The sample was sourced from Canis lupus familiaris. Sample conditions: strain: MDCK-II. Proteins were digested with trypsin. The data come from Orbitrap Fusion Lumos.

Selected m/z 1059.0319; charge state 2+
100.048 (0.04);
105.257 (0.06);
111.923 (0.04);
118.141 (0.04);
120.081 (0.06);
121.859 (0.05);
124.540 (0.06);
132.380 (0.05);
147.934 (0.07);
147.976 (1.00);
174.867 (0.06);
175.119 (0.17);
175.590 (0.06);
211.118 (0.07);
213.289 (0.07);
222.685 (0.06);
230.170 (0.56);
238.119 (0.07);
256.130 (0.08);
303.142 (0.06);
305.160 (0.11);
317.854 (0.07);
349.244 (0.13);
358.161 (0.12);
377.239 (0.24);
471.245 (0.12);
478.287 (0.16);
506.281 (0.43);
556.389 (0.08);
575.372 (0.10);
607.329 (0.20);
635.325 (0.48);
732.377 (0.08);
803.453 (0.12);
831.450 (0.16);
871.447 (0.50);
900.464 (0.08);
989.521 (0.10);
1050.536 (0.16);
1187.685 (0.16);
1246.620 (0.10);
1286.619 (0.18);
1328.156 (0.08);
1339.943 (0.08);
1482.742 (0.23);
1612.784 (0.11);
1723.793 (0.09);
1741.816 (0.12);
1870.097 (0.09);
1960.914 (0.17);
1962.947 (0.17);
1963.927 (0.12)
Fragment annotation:
175.119	y(1)
871.447	y(7)
1286.619	y(11)
1482.742	y(13)
377.239	b(1)
506.281	b(2)
635.325	b(3)
732.377	b(4)
831.450	b(5)
989.521	b(7)
1246.620	b(9)
305.160	y(2)-NH3
1723.793	y(15)-NH3
900.464	b(6)-H2O
349.244	a(1)
478.287	a(2)
607.329	a(3)
803.453	a(5)
238.119	PGT-H2O internal
256.130	PGT internal
120.081	F immonium
230.170	intact tag
ID: [+229.1629]-FEEPVSAQEPGTFFFR (prob. 99%)
Elemental formula: C97[13C]4H142N21[15N]O28 | Precursor mass error: +1.1 ppm | Share of listed intensity explained: 55% | Protein match: Plexin-B2 (PLXNB2, A0A8C0SRY6) | Position in protein: 822-837 | Measured neutral mass: 2116.049 Da